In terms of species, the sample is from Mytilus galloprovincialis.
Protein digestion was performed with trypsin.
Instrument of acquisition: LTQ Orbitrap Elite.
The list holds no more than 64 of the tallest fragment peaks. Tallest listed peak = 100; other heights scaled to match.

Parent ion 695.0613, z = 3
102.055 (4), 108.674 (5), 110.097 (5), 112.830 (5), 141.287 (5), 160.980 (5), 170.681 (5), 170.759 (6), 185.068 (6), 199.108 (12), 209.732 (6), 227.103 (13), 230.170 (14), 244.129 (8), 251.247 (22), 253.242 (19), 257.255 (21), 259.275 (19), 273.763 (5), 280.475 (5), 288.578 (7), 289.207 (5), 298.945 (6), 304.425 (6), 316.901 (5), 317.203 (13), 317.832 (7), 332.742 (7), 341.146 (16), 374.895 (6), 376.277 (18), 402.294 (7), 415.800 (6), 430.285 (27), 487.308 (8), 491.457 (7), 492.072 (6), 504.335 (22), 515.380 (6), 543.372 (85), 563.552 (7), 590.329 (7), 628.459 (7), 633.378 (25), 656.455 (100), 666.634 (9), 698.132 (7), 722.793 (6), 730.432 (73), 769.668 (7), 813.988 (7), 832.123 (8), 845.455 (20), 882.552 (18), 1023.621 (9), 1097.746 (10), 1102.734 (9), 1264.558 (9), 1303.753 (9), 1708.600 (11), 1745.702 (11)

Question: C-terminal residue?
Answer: Lysine, written K.

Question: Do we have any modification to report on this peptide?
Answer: Modified: yes (a TMT 6/10/11-plex tag on the N-terminus and a TMT 6/10/11-plex tag on K14).

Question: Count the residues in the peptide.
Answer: Residues: 14.

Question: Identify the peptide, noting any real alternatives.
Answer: (tmt)-SLIIPENLEDPEQK(tmt) (firm, 99%)

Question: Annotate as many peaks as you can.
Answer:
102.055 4 immonium E
108.674 5 ?
110.097 5 ?
112.830 5 ?
141.287 5 ?
160.980 5 ?
170.681 5 ?
170.759 6 ?
185.068 6 ?
199.108 12 int(PE-CO)
209.732 6 ?
227.103 13 int(PE)
230.170 14 whole tag
244.129 8 ?
251.247 22 ?
253.242 19 ?
257.255 21 ?
259.275 19 ?
273.763 5 ?
280.475 5 ?
288.578 7 ?
289.207 5 a1
298.945 6 ?
304.425 6 ?
316.901 5 ?
317.203 13 b1
317.832 7 ?
332.742 7 ?
341.146 16 int(PEN)
374.895 6 ?
376.277 18 y1
402.294 7 a2
415.800 6 ?
430.285 27 b2
487.308 8 y2-NH3
491.457 7 ?
492.072 6 ?
504.335 22 y2
515.380 6 a3
543.372 85 b3
563.552 7 ?
590.329 7 ?
628.459 7 a4
633.378 25 y3
656.455 100 b4
666.634 9 ?
698.132 7 ?
722.793 6 ?
730.432 73 y4
769.668 7 ?
813.988 7 ?
832.123 8 ?
845.455 20 y5
882.552 18 b6
1023.621 9 ?
1097.746 10 ?
1102.734 9 ?
1264.558 9 ?
1303.753 9 ?
1708.600 11 ?
1745.702 11 ?

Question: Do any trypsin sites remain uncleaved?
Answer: Zero missed sites.